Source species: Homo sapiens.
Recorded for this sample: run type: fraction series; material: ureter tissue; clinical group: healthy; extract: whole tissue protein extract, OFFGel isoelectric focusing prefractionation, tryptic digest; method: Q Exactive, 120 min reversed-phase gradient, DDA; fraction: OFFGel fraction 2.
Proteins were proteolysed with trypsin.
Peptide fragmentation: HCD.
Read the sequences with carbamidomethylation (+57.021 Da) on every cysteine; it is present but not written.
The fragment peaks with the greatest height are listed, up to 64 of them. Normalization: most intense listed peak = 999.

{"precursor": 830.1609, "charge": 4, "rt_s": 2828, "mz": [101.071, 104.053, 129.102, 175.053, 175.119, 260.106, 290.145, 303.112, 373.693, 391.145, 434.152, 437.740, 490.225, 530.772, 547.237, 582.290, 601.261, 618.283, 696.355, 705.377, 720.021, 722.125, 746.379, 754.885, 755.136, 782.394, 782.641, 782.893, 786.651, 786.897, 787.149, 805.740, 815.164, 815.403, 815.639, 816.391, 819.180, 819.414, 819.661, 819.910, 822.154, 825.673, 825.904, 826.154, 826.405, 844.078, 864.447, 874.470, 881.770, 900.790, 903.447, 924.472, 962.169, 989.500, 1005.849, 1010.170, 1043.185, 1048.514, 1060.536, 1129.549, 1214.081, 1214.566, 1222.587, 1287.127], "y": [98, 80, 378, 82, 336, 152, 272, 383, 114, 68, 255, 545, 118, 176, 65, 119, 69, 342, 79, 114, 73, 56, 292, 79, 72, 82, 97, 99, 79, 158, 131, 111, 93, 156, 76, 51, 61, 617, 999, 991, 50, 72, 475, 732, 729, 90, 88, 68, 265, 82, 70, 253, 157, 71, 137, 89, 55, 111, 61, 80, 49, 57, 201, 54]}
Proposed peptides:
- (+43.01)-MQMLKLDKENAIDRAEQAEADKKQAEDR (very high)
Modifications: carbamylation on the N-terminus
Chemical formula: C135H229N43O50S2
Monoisotopic mass: 3316.6140 Da
Matched intensity: 63%
Protein: Tropomyosin beta chain (TPM2, P07951)
Protein positions: 8-35
Organism: Homo sapiens
Observed mass: 3316.614 Da
Residues the ladder does not order: K8-E9, N10-D13, R14-E19, A25-E26
Peaks accounted for:
m/z 175.119: y1 +R
m/z 290.145: y2 +D
m/z 490.225: y4 +AE
m/z 618.283: y5 +Q
m/z 746.379: y6 +K
m/z 373.693: y6^2+
m/z 874.470: y7 +K
m/z 437.740: y7^2+
m/z 989.500: y8 +D
m/z 1060.536: y9 +A
m/z 530.772: y9^2+
m/z 582.290: y15^3+
m/z 720.021: y19^3+
m/z 805.740: y21^3+ +KE
m/z 844.078: y22^3+ +D
m/z 881.770: y23^3+ +L
m/z 924.472: y24^3+ +K
m/z 962.169: y25^3+ +L
m/z 1005.849: y26^3+ +M
m/z 786.651: y27^4+ +Q
m/z 175.053: b1 +(+43.01)-M
m/z 303.112: b2 +Q
m/z 434.152: b3 +M
m/z 547.237: b4 +L
m/z 903.447: b7 +KLD
m/z 1129.549: b19^2+
m/z 1222.587: b21^2+ +AD
m/z 900.790: b23^3+ +KK
m/z 1010.170: b26^3+ +QAE
m/z 1048.514: b27^3+ +D
m/z 601.261: y5-17
m/z 825.904: precursor-17^4+
m/z 260.106: internal QM
m/z 101.071: immonium Q
m/z 104.053: immonium M
m/z 786.897: y27^4+ iso1
m/z 787.149: y27^4+ iso2
m/z 826.154: precursor-17^4+ iso1
m/z 826.405: precursor-17^4+ iso2